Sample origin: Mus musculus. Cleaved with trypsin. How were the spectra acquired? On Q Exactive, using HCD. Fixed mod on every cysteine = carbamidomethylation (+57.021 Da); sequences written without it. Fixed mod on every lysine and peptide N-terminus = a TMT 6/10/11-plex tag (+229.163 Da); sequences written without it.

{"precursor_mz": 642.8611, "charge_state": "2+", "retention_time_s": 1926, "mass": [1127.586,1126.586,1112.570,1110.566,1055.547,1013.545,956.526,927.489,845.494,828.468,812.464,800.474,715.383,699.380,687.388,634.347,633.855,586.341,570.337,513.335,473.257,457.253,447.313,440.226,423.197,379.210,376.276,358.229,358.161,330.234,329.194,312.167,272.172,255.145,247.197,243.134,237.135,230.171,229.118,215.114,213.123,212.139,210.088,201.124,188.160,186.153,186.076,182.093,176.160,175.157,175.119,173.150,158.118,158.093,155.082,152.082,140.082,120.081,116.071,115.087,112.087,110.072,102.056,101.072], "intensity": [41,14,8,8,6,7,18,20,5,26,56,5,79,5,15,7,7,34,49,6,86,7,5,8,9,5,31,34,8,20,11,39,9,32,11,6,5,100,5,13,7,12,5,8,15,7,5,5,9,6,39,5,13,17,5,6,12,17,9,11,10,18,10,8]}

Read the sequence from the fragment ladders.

The neutral mass of the precursor (m/z 642.8611, 2+) is 1283.708 Da.

y series from the C-terminal end, starting value H2O + H+ (19.018):
y1 175.119: +156.101 = R
y2 272.172: +97.053 = P
y3 329.194: +57.022 = G
y4 457.253: +128.059 = Q
y5 570.337: +113.084 = L/I
y6 699.380: +129.043 = E
y7 812.464: +113.084 = L/I
y8 927.489: +115.025 = D
From the final y ion to the whole peptide (MH+): 357.23 = Q with the terminal +229.16

The b series is read from the N-terminus and starts from a proton (1.007):
b1 358.229: +357.222 = Q with the terminal +229.16
b2 473.257: +115.028 = D
b3 586.341: +113.084 = L/I
b4 715.383: +129.042 = E
b5 828.468: +113.085 = L/I
b6 956.526: +128.058 = Q
b7 1013.545: +57.019 = G
Difference between MH+ less water and the last b ion: 253.16 = a gap that fits P + R (order open)

With a calculated mass of 1283.704 Da, QDLEIQGPR is the matched peptide. Telling L from I takes more than these masses.

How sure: secure, 99%
Peak assignments: 101.072 Imm-Q; 102.056 Imm-E; 112.087 Imm-R-NH3; 155.082 int. GP; 158.093 y1-NH3; 175.119 y1; 201.124 int. DL-CO; 229.118 int. DL; 230.171 cleaved tag; 243.134 int. LE; 255.145 y2-NH3; 272.172 y2; 312.167 y3-NH3; 329.194 y3; 330.234 a1; 358.161 int. DLE; 358.229 b1; 440.226 y4-NH3; 457.253 y4; 473.257 b2; 570.337 y5; 586.341 b3; 633.855 prec-H2O^2; 634.347 prec-NH3^2; 687.388 a4; 699.380 y6; 715.383 b4; 800.474 a5; 812.464 y7; 828.468 b5; 927.489 y8; 956.526 b6; 1013.545 b7